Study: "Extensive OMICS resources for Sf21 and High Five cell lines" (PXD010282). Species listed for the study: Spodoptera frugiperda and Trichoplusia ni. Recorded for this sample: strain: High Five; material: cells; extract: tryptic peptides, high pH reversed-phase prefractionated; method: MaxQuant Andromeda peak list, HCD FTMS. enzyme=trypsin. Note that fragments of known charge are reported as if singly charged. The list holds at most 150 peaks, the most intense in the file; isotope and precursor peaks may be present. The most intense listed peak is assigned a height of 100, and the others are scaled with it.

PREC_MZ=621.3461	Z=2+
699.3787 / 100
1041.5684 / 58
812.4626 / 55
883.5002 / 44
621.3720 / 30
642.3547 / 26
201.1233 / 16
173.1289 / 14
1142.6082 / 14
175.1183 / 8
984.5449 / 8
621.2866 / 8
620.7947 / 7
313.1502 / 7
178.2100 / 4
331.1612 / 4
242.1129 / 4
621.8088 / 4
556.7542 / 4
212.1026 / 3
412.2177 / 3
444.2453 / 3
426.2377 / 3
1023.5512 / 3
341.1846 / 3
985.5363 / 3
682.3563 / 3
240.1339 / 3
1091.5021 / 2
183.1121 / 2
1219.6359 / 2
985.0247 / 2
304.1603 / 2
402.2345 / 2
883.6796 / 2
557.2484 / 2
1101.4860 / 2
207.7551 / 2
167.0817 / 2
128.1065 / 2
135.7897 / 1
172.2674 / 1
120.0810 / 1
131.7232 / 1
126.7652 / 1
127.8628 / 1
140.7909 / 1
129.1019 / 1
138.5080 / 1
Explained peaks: y1 +R at 175.1183, y2 +E at 304.1603, y5 +PLQ at 642.3547, y6 +G at 699.3787, y7 +L at 812.4626, y8 +A at 883.5002, y9 +T at 984.5449, y10 +G at 1041.5684, y11 +T at 1142.6082, b2 +VT at 201.1233, y6-NH3 at 682.3563, y10-H2O at 1023.5512, b2-H2O at 183.1121, b3-H2O at 240.1339, b4-H2O at 341.1846, b5-H2O at 412.2177, a2 at 173.1289, internal TGTA at 331.1612
Proposed peptide: VTGTALGPLQER - high, 99%
Modified residues: none; Molecular formula: C53H92N16O18; Calculated monoisotopic mass: 1240.6776 Da; Precursor error: +0.1 ppm; Intensity explained: 77%; Cleavages seen: 9 of 11; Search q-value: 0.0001; Protein match: Hemolin (LOC113502124, A0A7E5WF33); Neutral mass: 1240.678 Da